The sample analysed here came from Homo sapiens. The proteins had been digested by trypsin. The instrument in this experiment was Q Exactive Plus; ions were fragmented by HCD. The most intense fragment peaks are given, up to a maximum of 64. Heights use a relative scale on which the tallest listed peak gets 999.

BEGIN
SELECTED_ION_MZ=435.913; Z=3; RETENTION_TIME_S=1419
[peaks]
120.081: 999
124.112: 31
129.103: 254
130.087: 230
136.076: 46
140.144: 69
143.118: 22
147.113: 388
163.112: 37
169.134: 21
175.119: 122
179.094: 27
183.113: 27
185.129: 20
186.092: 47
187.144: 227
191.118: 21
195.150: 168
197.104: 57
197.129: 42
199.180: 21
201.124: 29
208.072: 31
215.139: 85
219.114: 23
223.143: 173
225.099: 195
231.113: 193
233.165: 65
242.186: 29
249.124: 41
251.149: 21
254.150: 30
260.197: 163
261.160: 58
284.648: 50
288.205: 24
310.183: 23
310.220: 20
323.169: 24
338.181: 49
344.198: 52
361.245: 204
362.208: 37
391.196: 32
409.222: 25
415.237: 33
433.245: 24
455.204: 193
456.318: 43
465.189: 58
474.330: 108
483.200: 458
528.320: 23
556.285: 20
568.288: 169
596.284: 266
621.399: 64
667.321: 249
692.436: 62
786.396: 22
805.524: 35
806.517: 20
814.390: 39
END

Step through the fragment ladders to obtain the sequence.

Neutral mass 1304.717 Da (precursor m/z 435.913, 3+).

y series from the C-terminal end, starting value H2O + H+ (19.018):
y1 147.113: +128.095 = K
y2 260.197: +113.084 = L/I
y3 361.245: +101.048 = T
y4 474.330: +113.085 = L/I
y5 621.399: +147.069 = F
y6 692.436: +71.037 = A
y7 805.524: +113.088 = L/I
Going from the last y ion to the whole peptide (MH+): 500.20 = a gap of unknown composition

Reading, N- to C-terminus: [500.20 Da]LAFLTLK (unresolved stretches are given as masses). L = Leu or Ile.

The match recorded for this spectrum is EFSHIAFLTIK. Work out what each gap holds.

- EFSH: calculated 500.202, observed 500.20
Peptide mass: 1304.713 Da (calculated).

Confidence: secure, 99%
What each peak is:
ion	m/z
imm(F)	120.081
b4-H2O	483.200
y1	147.113
b5-H2O	596.284
y1-H2O	129.103
b6-H2O	667.321
y1-NH3	130.087
int. LT-CO	187.144
y3	361.245
int. SH	225.099
y2	260.197
y4	474.330
int. LT	215.139
int. FL-CO	233.165
y5	621.399
y6	692.436
int. FL	261.160
int. SH-CO	197.104
int. FLT-H2O	344.198
int. SHI	338.181
y4-H2O	456.318
int. LT-H2O	197.129
a2	249.124
b7-H2O	814.390
int. FLT	362.208
y7	805.524
y2-H2O	242.186
int. SHIA	409.222
int. AFLT	433.245
int. AF	219.114
int. HI	251.149
int. AF-CO	191.118
int. IA	185.129